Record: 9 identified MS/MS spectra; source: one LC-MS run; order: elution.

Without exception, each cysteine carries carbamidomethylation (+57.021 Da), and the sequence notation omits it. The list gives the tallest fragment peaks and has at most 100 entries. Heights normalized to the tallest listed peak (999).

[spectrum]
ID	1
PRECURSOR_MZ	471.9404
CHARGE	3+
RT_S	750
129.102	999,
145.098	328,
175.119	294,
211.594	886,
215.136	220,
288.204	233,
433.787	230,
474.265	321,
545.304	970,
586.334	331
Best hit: KLQELAEKGELR
Assignment confidence: probable, 90%
Other possibilities: n/a
Interpreted peaks: 175.119 (y1) | 288.204 (y2) | 474.265 (y4)

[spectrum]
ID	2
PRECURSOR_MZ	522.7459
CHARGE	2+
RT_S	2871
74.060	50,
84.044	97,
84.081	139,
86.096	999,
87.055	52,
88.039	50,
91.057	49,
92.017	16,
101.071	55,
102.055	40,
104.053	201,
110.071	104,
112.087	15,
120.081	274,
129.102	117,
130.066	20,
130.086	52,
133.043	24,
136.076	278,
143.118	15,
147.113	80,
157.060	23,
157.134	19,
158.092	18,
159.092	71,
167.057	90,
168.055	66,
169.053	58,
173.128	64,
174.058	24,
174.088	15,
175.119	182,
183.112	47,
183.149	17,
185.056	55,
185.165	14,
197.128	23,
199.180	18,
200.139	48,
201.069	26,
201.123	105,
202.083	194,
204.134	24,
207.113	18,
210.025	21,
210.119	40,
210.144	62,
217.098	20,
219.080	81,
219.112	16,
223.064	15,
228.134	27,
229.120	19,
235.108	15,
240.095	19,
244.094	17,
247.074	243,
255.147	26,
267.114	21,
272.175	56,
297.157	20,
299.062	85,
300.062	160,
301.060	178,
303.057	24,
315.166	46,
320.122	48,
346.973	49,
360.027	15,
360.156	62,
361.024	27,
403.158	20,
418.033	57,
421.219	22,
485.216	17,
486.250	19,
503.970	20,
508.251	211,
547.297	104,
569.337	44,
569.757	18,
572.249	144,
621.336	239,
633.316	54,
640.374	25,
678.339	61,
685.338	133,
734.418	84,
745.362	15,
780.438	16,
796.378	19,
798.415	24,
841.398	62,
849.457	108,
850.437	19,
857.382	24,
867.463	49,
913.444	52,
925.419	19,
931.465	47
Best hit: MDILSYM(+15.99)R
Assignment confidence: confident, 99%
Other possibilities: n/a
Interpreted peaks: 175.119 (y1) | 485.216 (y3) | 572.249 (y4) | 685.338 (y5) | 798.415 (y6) | 913.444 (y7) | 247.074 (b2) | 360.156 (b3) | 158.092 (y1-NH3) | 421.219 (y3-CH4SO) | 508.251 (y4-CH4SO) | 621.336 (y5-CH4SO) | 734.418 (y6-CH4SO) | 219.080 (a2) | 86.096 (Imm-L/I) | 88.039 (Imm-D) | 104.053 (Imm-M) | 112.087 (Imm-R-NH3) | 136.076 (Imm-Y)

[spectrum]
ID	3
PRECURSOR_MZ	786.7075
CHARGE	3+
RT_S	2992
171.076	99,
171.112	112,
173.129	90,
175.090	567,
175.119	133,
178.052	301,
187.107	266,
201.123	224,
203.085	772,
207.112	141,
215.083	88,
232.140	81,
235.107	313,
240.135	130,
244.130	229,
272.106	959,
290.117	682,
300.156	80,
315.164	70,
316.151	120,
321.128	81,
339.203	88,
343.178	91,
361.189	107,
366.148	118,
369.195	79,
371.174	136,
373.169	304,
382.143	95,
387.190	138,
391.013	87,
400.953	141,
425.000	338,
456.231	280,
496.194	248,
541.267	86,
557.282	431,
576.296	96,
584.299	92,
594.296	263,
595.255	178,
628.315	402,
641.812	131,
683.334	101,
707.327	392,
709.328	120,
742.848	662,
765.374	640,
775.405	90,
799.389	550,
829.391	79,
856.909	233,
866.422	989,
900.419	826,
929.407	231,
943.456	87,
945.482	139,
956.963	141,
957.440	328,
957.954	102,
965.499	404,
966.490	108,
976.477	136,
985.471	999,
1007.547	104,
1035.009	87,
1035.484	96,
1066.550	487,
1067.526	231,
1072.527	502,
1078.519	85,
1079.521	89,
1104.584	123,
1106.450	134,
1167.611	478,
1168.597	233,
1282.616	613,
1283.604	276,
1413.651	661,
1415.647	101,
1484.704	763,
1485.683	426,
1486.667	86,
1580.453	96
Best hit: MASVGLSDIAMDTTVTHATSHGR
Assignment confidence: confident, 99%
Other possibilities: n/a
Interpreted peaks: 175.119 (y1) | 232.140 (y2) | 369.195 (y3) | 456.231 (y4) | 557.282 (y5) | 628.315 (y6) | 765.374 (y7) | 866.422 (y8) | 965.499 (y9) | 1066.550 (y10) | 584.299 (y11^2+) | 1282.616 (y12) | 641.812 (y12^2+) | 1413.651 (y13) | 707.327 (y13^2+) | 1484.704 (y14) | 742.848 (y14^2+) | 799.389 (y15^2+) | 856.909 (y16^2+) | 900.419 (y17^2+) | 956.963 (y18^2+) | 985.471 (y19^2+) | 1035.009 (y20^2+) | 1078.519 (y21^2+) | 203.085 (b2) | 290.117 (b3) | 976.477 (y19-H2O^2+) | 272.106 (b3-H2O) | 371.174 (b4-H2O) | 175.090 (a2) | 171.112 (int(GL)) | 173.129 (int(LS-CO)) | 187.107 (int(SV)) | 201.123 (int(LS)) | 244.130 (int(SVG)) | 300.156 (int(DIA)) | 315.164 (int(ASVG)) | 316.151 (int(LSD)) | 373.169 (int(GLSD)) | 387.190 (int(SDIA))

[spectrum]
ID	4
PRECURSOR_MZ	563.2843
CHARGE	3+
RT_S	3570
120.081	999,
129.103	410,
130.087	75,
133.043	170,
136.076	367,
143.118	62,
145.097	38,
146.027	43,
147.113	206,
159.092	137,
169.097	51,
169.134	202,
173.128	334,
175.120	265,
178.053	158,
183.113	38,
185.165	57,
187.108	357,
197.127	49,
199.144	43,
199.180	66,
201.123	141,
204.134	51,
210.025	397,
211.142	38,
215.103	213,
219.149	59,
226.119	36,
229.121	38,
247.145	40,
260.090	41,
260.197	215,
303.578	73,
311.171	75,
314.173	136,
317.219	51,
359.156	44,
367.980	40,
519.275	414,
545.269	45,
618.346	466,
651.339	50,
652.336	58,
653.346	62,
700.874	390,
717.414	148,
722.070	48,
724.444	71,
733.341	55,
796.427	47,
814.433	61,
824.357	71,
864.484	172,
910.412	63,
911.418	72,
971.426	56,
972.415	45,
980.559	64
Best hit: DKATFTCFVVGSDLK
Assignment confidence: probable, 90%
Other possibilities: n/a
Interpreted peaks: 147.113 (y1) | 260.197 (y2) | 519.275 (y5) | 618.346 (y6) | 717.414 (y7) | 864.484 (y8) | 824.357 (b7) | 971.426 (b8) | 129.103 (y1-H2O) | 130.087 (y1-NH3) | 226.119 (b2-H2O) | 545.269 (b5-H2O) | 359.156 (int(VGSD)) | 120.081 (Imm-F) | 133.043 (Imm-C(cam))

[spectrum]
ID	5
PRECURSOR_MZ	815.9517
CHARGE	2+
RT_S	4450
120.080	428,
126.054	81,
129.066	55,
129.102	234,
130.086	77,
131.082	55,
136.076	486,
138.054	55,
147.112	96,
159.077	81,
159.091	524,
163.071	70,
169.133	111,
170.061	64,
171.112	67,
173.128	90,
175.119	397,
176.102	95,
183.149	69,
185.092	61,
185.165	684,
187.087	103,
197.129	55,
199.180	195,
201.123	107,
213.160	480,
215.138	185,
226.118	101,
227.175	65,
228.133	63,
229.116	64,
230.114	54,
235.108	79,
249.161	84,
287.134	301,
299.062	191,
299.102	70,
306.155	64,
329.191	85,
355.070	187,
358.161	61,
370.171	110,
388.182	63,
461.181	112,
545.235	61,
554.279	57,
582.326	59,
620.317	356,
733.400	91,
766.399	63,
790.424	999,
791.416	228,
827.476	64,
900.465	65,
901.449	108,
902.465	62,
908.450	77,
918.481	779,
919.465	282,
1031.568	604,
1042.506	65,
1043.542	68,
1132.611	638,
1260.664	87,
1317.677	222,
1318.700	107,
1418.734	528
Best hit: VITGQTLQGLSNLMR
Assignment confidence: confident, 99%
Other possibilities: n/a
Interpreted peaks: 175.119 (y1) | 306.155 (y2) | 620.317 (y5) | 733.400 (y6) | 790.424 (y7) | 918.481 (y8) | 1031.568 (y9) | 1132.611 (y10) | 1260.664 (y11) | 1317.677 (y12) | 1418.734 (y13) | 213.160 (b2) | 900.465 (y8-H2O) | 901.449 (y8-NH3) | 582.326 (b6-H2O) | 185.165 (a2) | 131.082 (int(TG-CO)) | 159.077 (int(TG)) | 171.112 (int(GL)) | 173.128 (int(LS-CO)) | 197.129 (int(IT-H2O)) | 201.123 (int(LS)) | 215.138 (int(IT)) | 228.133 (int(NL)) | 230.114 (int(QT)) | 287.134 (int(TGQ)) | 388.182 (int(TGQT))

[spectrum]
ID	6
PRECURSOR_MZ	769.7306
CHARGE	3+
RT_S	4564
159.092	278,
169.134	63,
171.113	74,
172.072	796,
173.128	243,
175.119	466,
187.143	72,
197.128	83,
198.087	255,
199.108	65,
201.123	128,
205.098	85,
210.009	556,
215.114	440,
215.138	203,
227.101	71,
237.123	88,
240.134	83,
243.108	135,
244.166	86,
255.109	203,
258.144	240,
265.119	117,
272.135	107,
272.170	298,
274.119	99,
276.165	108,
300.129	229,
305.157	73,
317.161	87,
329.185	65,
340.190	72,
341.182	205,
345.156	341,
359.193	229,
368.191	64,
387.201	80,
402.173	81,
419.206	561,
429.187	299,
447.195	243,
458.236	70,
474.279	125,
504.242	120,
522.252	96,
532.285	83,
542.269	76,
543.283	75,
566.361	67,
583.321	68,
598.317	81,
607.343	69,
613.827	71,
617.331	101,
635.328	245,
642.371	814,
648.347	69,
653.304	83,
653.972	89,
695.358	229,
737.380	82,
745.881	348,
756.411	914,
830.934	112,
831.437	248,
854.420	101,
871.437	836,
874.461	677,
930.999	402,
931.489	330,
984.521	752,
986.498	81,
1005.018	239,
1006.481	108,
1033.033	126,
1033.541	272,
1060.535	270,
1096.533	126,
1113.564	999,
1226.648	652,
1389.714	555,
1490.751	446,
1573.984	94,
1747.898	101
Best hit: WGPRPSSNRREEVNDRPVR
Assignment confidence: probable, 90%
Other possibilities: n/a
Interpreted peaks: 175.119 (y1) | 642.371 (y5) | 756.411 (y6) | 984.521 (y8) | 1113.564 (y9) | 1096.533 (y9-NH3) | 542.269 (int(PSSNR)) | 159.092 (Imm-W)

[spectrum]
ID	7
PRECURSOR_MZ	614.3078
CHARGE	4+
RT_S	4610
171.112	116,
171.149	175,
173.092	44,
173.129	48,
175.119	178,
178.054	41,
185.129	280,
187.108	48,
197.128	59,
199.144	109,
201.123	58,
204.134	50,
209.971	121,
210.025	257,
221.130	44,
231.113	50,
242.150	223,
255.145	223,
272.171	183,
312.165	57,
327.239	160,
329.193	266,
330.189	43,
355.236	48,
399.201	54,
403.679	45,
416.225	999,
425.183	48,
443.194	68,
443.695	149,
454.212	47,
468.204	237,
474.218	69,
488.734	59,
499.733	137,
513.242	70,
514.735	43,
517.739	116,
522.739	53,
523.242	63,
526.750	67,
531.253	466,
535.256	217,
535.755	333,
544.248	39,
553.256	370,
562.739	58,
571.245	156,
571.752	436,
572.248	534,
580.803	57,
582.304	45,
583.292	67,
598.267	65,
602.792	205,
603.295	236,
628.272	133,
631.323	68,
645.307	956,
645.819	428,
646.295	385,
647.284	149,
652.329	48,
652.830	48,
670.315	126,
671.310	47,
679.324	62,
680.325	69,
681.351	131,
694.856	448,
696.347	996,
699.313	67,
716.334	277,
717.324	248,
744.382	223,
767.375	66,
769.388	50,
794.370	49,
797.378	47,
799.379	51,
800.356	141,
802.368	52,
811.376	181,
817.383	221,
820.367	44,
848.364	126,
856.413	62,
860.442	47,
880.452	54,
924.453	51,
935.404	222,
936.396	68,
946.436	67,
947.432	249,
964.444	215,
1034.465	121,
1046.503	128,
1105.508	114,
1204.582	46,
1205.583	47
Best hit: (+42.01)-ESFHTRFSAWTPFSNKSLNR
Assignment confidence: probable, 90%
Other possibilities: n/a
Interpreted peaks: 175.119 (y1) | 582.304 (y10^2+) | 800.356 (b6) | 947.432 (b7) | 474.218 (b7^2+) | 1034.465 (b8) | 517.739 (b8^2+) | 1105.508 (b9) | 553.256 (b9^2+) | 646.295 (b10^2+) | 544.248 (b9-H2O^2+)
Likely interfering peptide: ALGISPFHEHAEVVFTANDSGPR, charge 4, m/z 613.56; its peaks: 185.129 (b2) | 242.150 (b3) | 272.171 (y2) | 329.193 (y3) | 355.236 (b4) | 416.225 (y4) | 531.253 (y5) | 716.334 (y7) | 817.383 (y8) | 964.444 (y9)

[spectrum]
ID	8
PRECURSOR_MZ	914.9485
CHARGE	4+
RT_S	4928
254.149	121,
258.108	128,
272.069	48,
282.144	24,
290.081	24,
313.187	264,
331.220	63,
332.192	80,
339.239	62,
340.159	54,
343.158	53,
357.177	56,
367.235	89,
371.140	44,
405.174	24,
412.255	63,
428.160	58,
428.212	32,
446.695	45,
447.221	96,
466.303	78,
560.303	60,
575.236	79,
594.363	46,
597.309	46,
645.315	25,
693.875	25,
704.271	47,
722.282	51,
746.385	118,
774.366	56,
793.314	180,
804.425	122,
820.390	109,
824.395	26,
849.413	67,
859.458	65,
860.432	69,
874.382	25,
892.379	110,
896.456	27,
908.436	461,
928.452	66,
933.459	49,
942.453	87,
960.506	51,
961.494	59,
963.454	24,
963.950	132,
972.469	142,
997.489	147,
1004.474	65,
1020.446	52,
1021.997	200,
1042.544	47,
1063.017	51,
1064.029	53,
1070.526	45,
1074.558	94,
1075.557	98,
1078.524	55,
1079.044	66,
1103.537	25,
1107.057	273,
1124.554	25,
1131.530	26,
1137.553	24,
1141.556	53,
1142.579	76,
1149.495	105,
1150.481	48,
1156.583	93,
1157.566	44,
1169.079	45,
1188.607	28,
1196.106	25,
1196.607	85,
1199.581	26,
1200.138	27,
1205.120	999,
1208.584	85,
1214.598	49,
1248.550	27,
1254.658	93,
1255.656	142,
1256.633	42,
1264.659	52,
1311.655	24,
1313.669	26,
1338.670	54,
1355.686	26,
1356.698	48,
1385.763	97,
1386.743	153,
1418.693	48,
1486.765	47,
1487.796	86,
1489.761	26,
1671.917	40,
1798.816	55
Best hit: ECVGFEAVQEVPVGLVQPASATLYDYYNPERR
Assignment confidence: confident, 99%
Other possibilities: n/a
Interpreted peaks: 331.220 (y2) | 997.489 (y7) | 824.395 (y13^2+) | 908.436 (y15^2+) | 972.469 (y16^2+) | 1021.997 (y17^2+) | 1078.524 (y18^2+) | 1107.057 (y19^2+) | 1156.583 (y20^2+) | 1205.120 (y21^2+) | 1254.658 (y22^2+) | 290.081 (b2) | 722.282 (b6) | 793.314 (b7) | 892.379 (b8) | 1020.446 (b9) | 1149.495 (b10) | 1248.550 (b11) | 1798.816 (y15-NH3) | 963.454 (y16-H2O^2+) | 963.950 (y16-NH3^2+) | 1196.106 (y21-H2O^2+) | 1196.607 (y21-NH3^2+) | 272.069 (b2-H2O) | 371.140 (b3-H2O) | 428.160 (b4-H2O) | 575.236 (b5-H2O) | 704.271 (b6-H2O) | 874.382 (b8-H2O) | 254.149 (int(PVG)) | 258.108 (int(QE)) | 357.177 (int(VQE)) | 367.235 (int(PVGL)) | 405.174 (int(GFEA)) | 428.212 (int(EAVQ)) | 447.221 (int(FEAV)) | 466.303 (int(PVGLV)) | 594.363 (int(PVGLVQ))

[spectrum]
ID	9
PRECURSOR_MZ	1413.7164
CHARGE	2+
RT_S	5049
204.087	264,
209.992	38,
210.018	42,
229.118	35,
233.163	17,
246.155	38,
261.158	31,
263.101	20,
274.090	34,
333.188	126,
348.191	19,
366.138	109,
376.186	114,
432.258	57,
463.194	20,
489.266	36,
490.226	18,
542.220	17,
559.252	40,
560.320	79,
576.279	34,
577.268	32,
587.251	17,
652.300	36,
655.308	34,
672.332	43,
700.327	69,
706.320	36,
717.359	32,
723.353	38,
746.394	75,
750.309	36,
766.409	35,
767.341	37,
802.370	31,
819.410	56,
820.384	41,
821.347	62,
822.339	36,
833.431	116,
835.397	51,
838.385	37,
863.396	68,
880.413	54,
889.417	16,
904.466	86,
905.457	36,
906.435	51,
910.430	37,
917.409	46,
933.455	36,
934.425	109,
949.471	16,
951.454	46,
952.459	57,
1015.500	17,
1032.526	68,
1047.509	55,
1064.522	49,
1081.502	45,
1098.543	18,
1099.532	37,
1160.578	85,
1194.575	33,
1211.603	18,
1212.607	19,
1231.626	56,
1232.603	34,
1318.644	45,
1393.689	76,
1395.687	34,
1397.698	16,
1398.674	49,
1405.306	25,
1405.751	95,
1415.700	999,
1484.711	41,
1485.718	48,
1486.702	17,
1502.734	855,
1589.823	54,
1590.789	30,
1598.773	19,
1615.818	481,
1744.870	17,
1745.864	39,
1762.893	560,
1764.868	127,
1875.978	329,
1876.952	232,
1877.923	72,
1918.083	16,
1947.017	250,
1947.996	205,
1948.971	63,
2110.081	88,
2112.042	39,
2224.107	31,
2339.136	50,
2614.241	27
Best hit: IDFLNNYALFLSPSAQQASWQVSAR
Assignment confidence: confident, 99%
Other possibilities: n/a
Interpreted peaks: 246.155 (y2) | 333.188 (y3) | 432.258 (y4) | 560.320 (y5) | 746.394 (y6) | 833.431 (y7) | 904.466 (y8) | 1032.526 (y9) | 1160.578 (y10) | 1231.626 (y11) | 1318.644 (y12) | 1415.700 (y13) | 1502.734 (y14) | 1615.818 (y15) | 1762.893 (y16) | 1875.978 (y17) | 1947.017 (y18) | 2110.081 (y19) | 2224.107 (y20) | 229.118 (b2) | 376.186 (b3) | 489.266 (b4) | 717.359 (b6) | 880.413 (b7) | 951.454 (b8) | 1064.522 (b9) | 1211.603 (b10) | 1015.500 (y9-NH3) | 1397.698 (y13-H2O) | 1398.674 (y13-NH3) | 1484.711 (y14-H2O) | 1485.718 (y14-NH3) | 1598.773 (y15-NH3) | 1744.870 (y16-H2O) | 1745.864 (y16-NH3) | 700.327 (b6-NH3) | 863.396 (b7-NH3) | 933.455 (b8-H2O) | 934.425 (b8-NH3) | 1047.509 (b9-NH3) | 1194.575 (b10-NH3) | 1393.689 (b12-H2O) | 348.191 (a3) | 233.163 (int(FL-CO)) | 261.158 (int(FL)) | 263.101 (int(DF)) | 463.194 (int(NNYA)) | 490.226 (int(DFLN)) | 1212.607 (b10 13C)

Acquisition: The sample comes from Homo sapiens. The sample: material: aortic valve leaflet; extract: 4 M guanidine hydrochloride extract (core matrisome), deglycosylated. Proteolytic enzyme: trypsin. Data were collected with HCD fragmentation on Q Exactive HF.